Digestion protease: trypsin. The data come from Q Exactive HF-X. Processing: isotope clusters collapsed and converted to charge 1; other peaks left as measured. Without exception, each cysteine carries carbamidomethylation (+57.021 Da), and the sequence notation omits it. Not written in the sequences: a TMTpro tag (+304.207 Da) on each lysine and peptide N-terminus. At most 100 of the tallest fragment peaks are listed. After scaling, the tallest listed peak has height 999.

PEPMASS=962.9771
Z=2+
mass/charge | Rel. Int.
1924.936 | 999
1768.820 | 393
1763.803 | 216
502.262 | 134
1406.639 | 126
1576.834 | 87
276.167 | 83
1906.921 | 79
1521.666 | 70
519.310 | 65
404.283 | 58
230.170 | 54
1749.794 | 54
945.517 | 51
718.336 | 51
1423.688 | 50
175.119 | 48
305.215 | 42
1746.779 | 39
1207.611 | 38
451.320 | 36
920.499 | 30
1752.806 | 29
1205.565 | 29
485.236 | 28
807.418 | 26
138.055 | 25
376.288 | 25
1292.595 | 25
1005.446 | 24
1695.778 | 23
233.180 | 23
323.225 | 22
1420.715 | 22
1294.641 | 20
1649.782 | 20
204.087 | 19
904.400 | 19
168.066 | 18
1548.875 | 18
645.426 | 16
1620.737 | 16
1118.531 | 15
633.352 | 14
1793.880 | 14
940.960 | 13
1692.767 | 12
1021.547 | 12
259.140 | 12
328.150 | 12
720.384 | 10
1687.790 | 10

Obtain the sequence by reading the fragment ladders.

From precursor m/z 962.9771 and charge 2+, the neutral mass comes to 1923.940 Da.

Start at 19.018 (water plus a proton) and follow the y series from the C-terminus:
y1 175.119: +156.101 = R
y2 276.167: +101.048 = T
y4 502.262: +226.095 = perhaps E + P (order unknown)
y6 718.336: +216.074 = perhaps D + T, or E + S (order unknown)
y 904.400: +186.064 = perhaps W, or A + D, or E + G (order unknown)
y 1005.446: +101.046 = T
y 1118.531: +113.085 = L/I
y 1205.565: +87.034 = S
y 1292.595: +87.030 = S
y 1406.639: +114.044 = N
y 1521.666: +115.027 = D
From the last y ion to the intact peptide (MH+): 403.28 = V with the terminal +304.21

b series | from N-terminus | start H+ (1.007):
b1 404.283: +403.276 = V with the terminal +304.21
b2 519.310: +115.027 = D
b3 633.352: +114.042 = N
b4 720.384: +87.032 = S
b5 807.418: +87.034 = S
b6 920.499: +113.081 = L/I
b7 1021.547: +101.048 = T
b 1207.611: +186.064 = perhaps W, or A + D, or E + G (order unknown)
b 1294.641: +87.030 = S
b 1423.688: +129.047 = E
b 1649.782: +226.094 = perhaps E + P (order unknown)
Spacing between the final b ion and MH+ minus water: 257.15 = perhaps R + T (order unknown)

Partial sequence: VDNSSLT(186.064 Da)SE(226.094 Da)TR. L stands for leucine or isoleucine, which have the same mass.

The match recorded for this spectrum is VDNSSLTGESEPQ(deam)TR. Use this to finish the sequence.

- GE: calculated 186.064, observed 186.064
- PQ(deam): calculated 226.095, observed 226.094
Peptide mass: 1923.935 Da (calculated).

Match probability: 0.98
Peaks accounted for:
175.12	y1
276.17	y2
502.26	y4
718.34	y6
904.40	y8
1005.45	y9
1118.53	y10
1205.57	y11
1292.60	y12
1406.64	y13
1521.67	y14
404.28	b1
519.31	b2
633.35	b3
720.38	b4
807.42	b5
920.50	b6
1021.55	b7
1207.61	b9
1294.64	b10
1423.69	b11
1649.78	b13
259.14	y2-NH3
485.24	y4-NH3
376.29	a1
1924.94	parent
328.15	internal-PQ(deam)T
305.22	tag ion